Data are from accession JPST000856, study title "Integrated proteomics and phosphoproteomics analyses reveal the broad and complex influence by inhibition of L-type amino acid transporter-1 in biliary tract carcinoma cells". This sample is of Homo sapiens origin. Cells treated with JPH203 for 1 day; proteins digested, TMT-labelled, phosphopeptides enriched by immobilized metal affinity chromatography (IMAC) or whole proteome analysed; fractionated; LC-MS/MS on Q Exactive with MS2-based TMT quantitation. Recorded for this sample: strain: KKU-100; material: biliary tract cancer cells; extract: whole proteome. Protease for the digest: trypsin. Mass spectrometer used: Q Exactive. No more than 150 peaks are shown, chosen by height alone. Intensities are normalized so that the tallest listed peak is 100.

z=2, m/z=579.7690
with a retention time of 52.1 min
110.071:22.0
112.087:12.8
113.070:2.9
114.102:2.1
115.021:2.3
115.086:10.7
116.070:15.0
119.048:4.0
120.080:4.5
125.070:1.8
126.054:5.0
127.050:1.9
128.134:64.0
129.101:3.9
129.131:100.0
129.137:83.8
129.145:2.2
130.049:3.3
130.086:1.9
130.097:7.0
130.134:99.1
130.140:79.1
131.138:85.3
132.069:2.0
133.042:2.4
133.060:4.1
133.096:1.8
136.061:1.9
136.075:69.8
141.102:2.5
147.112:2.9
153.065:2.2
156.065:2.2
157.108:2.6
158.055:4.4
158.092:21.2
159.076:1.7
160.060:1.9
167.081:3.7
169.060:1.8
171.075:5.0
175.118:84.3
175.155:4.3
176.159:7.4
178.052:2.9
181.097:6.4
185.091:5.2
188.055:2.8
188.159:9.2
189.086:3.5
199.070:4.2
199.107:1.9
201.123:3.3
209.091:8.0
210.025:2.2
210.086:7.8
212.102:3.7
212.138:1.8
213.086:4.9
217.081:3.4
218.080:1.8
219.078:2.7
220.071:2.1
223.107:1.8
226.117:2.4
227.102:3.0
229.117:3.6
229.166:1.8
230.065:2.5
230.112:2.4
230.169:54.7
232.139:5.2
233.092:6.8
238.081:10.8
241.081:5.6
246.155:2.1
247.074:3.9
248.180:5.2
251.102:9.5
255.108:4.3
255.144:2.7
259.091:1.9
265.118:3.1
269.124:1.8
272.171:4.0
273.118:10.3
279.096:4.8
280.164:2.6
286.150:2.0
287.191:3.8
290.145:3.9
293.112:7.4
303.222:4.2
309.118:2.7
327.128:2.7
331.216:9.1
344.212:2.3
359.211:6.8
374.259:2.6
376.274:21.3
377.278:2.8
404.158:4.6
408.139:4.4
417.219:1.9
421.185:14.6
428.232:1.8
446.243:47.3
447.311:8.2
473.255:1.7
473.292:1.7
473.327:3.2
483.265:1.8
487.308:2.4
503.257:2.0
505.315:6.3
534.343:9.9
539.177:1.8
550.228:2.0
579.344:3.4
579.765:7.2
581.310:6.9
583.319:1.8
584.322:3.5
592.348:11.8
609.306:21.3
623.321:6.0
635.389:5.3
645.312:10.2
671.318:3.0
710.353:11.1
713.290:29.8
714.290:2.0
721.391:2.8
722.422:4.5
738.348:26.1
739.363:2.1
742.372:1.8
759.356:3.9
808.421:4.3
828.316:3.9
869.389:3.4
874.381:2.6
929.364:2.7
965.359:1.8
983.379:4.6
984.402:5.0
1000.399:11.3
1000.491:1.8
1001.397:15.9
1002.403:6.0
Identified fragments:
175.118,y1
290.145,y2
421.185,y3
550.228,y4
713.290,y5
828.316,y6
331.216,b1
446.243,b2
609.306,b3
738.348,b4
869.389,b5
157.108,y1-H2O
158.092,y1-NH3
273.118,y2-NH3
404.158,y3-NH3
428.232,b2-H2O
303.222,a1
710.353,a4
579.765,parent 2+
219.078,internal MD-CO
247.074,internal MD
251.102,internal DY-CO
265.118,internal YE-CO
279.096,internal DY
293.112,internal YE
408.139,internal DYE
539.177,internal DYEM
112.087,imm(R-NH3)
136.075,imm(Y)
230.169,intact tag
128.134,reporter
129.131,reporter
129.137,reporter
129.145,reporter
130.134,reporter
130.140,reporter
131.138,reporter
714.290,y5 iso1
Sequence: [TMT6plex]-TDYEMDR (very strong)
Precursor error: +0.7 ppm | Matched intensity: 67% | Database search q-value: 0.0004 | Protein match: Iron-sulfur cluster co-chaperone protein HscB (HSCB, Q8IWL3) | Protein positions: 153-159 | Species: Homo sapiens | Stretches of unproven order: none